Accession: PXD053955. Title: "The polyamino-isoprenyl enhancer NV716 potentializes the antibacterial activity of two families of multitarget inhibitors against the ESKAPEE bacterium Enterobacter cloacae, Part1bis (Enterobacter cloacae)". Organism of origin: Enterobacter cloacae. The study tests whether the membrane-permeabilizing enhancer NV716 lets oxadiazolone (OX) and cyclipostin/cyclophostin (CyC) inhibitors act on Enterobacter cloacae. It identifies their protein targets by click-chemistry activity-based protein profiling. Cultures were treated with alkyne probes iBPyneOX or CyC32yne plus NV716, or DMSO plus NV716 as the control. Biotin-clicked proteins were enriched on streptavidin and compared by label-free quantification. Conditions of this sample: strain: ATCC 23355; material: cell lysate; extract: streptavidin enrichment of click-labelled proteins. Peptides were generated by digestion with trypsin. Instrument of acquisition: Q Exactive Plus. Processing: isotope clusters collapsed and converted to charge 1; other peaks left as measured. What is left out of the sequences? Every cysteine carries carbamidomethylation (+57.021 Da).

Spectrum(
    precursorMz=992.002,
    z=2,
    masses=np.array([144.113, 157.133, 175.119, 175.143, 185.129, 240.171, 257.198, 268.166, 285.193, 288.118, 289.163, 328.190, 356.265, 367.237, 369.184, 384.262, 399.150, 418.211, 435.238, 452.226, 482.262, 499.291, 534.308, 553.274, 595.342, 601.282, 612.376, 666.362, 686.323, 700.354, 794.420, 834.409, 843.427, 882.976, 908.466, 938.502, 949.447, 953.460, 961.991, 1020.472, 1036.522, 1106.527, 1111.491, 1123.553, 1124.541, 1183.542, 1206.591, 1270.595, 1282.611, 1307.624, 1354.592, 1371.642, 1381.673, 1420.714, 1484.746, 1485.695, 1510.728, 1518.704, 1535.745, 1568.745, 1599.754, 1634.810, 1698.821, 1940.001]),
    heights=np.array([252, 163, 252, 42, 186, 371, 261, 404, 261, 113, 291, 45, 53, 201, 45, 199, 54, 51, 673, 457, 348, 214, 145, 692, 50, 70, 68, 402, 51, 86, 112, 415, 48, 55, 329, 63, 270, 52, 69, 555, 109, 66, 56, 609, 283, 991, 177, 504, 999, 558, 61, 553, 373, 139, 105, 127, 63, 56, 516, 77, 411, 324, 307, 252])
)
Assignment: [Carbamyl]-KLVDITM[Oxidation]SQNQLTYNR, probability 40%; else [Carbamyl]-KLVDITM[Oxidation]SQNQITYNR, probability 40%; else K[Carbamyl]LVDITM[Oxidation]SQNQLTYNR, probability 10%
Neutral mass: 1981.989 Da
Peak assignments, assuming the first: y4 (553.274); y9 (1123.553); y11 (1371.642); y13-CH4SO (1535.745); y10 (1270.595); y3 (452.226); y13 (1599.754); b2-NH3 (268.166); y5 (666.362); b4-NH3 (482.262); y7 (908.466); y14 (1698.821); y2 (289.163); b2 (285.193); a2 (257.198); a1 (144.113); y1 (175.119); b4 (499.291); b3-NH3 (367.237); b3 (384.262); y10-CH4SO (1206.591); y6 (794.420); y8 (1036.522); b5 (612.376); y9-NH3 (1106.527); a3 (356.265); y11²⁺ (686.323); b5-NH3 (595.342); b7-NH3 (843.427); LVD internal (328.190)